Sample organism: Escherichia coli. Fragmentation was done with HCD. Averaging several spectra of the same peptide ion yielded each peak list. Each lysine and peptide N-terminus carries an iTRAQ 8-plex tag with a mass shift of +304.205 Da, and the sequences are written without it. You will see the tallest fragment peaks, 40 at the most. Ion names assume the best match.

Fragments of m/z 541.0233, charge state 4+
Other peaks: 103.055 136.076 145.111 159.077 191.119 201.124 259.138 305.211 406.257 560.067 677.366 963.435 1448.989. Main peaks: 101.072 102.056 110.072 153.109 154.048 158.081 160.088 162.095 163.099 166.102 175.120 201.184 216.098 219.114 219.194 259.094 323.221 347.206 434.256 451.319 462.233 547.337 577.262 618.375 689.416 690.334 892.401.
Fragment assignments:
101.072 Q immonium
102.056 E immonium
175.120 y_1
259.138 y_2-NH3
305.211 cleaved tag
347.206 y_3
406.257 a_1
434.256 b_1
462.233 y_4
547.337 b_2
577.262 y_5
618.375 b_3
689.416 b_4
690.334 y_6
892.401 y_8
963.435 y_9
ID: ELAAFSQFASDLDDATR
Match probability: 0.99
PTMs: only the fixed ones; Matched intensity: 42%; Bond coverage: 11 of 16; Species: Escherichia coli